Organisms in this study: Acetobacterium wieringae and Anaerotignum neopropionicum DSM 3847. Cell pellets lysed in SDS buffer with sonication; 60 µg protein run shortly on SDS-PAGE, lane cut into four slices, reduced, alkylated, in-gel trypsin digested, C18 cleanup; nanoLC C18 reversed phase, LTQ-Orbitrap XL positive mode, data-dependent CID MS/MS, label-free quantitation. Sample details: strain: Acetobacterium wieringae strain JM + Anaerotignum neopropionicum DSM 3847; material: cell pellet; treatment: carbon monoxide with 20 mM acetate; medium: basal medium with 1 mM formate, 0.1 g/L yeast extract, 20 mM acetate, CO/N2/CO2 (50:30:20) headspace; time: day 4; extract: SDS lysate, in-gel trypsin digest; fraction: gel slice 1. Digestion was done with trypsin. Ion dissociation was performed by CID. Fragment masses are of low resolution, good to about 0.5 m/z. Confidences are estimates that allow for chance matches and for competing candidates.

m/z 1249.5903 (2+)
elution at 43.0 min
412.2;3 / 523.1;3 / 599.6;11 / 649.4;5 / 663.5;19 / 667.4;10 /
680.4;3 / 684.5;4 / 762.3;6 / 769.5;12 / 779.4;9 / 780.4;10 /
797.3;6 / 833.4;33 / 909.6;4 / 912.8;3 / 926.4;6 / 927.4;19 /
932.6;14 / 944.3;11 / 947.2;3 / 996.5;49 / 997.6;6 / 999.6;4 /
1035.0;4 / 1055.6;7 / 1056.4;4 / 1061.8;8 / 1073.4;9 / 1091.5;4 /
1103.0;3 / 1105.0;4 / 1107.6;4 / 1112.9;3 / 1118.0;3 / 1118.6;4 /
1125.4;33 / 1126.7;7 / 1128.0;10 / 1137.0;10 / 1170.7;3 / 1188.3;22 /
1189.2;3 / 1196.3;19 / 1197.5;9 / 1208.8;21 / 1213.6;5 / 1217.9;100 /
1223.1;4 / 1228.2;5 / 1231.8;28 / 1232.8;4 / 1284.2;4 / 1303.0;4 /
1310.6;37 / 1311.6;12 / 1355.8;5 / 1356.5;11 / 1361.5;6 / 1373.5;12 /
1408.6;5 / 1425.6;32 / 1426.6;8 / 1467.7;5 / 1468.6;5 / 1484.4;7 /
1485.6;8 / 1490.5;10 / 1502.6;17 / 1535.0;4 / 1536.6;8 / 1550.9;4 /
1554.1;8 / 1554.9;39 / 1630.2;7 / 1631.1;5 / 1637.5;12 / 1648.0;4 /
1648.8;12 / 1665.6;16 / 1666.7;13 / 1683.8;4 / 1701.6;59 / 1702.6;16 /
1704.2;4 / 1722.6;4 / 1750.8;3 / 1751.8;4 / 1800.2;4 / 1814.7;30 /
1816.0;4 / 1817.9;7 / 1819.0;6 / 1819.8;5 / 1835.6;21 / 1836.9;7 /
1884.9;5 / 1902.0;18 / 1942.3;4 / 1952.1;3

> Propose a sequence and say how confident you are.
1. GPAWANSLFEDNAEYGLGM[Oxidation]AAAVK	0.99

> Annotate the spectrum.
m/z 663.5: y7
m/z 833.4: y9
m/z 996.5: y10
m/z 1125.4: y11
m/z 1196.3: y12
m/z 1310.6: y13
m/z 1425.6: y14
m/z 1554.9: y15
m/z 1701.6: y16
m/z 1814.7: y17
m/z 1902.0: y18
m/z 1137.0: y21²⁺
m/z 412.2: b4
m/z 797.3: b8
m/z 944.3: b9
m/z 1073.4: b10
m/z 1188.3: b11
m/z 1373.5: b13
m/z 1502.6: b14
m/z 1665.6: b15
m/z 1722.6: b16
m/z 1835.6: b17
m/z 1107.6: y11-H2O
m/z 1408.6: y14-NH3
m/z 1536.6: y15-H2O
m/z 1683.8: y16-H2O
m/z 1884.9: y18-NH3
m/z 1128.0: y21-H2O²⁺
m/z 667.4: b7-NH3
m/z 779.4: b8-H2O
m/z 780.4: b8-NH3
m/z 926.4: b9-H2O
m/z 927.4: b9-NH3
m/z 1055.6: b10-H2O
m/z 1356.5: b13-NH3
m/z 1484.4: b14-H2O
m/z 1485.6: b14-NH3
m/z 1648.8: b15-NH3
m/z 1817.9: b17-H2O
m/z 997.6: y10 M+1
m/z 1189.2: b11 M+1
m/z 1197.5: y12 M+1
m/z 1311.6: y13 M+1
m/z 1426.6: y14 M+1
m/z 1666.7: b15 M+1
m/z 1702.6: y16 M+1
m/z 1819.0: b17-H2O M+1

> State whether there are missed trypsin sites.
It has none.

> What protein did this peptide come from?
Pyruvate:ferredoxin oxidoreductase (nifJ_3, A0A136WEC6, Anaerotignum neopropionicum), residues 863 to 886.

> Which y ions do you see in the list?
y7, y9, y10, y11, y12, y13, y14, y15, y16, y17, y18 and y21.

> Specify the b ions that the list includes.
b4, b8, b9, b10, b11, b13, b14, b15, b16 and b17.